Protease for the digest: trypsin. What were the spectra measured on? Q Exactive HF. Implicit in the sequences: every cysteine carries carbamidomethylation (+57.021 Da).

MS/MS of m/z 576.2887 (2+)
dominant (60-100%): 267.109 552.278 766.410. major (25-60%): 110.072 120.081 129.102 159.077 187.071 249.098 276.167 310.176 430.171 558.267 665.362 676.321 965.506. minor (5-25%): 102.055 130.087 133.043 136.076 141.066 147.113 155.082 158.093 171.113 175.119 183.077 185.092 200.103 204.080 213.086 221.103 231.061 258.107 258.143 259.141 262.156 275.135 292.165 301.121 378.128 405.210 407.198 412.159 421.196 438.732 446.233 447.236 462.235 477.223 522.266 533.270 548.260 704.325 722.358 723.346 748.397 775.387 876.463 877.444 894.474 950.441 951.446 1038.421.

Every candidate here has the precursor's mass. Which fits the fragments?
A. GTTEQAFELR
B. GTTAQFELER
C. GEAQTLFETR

Best fit: C
The number of matched b and y ions is 2 for A, 2 for B and 10 for C.

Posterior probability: 99%
Fragment assignments: 102.055 E immonium; 120.081 F immonium; 158.093 y1-NH3; 159.077 a2; 175.119 y1; 187.071 b2; 200.103 AQ internal; 258.107 b3; 259.141 y2-NH3; 276.167 y2; 405.210 y3; 438.732 y7-H2O 2+; 552.278 y4; 665.362 y5; 748.397 y6-H2O; 766.410 y6; 876.463 y7-H2O; 877.444 y7-NH3; 894.474 y7; 965.506 y8
Probable co-eluting peptide: IGSDDMAWEK, charge 2, m/z 576.26; its peaks: 147.113 y1; 171.113 b2; 258.143 b3; 462.235 y3; 533.270 y4; 1038.421 y9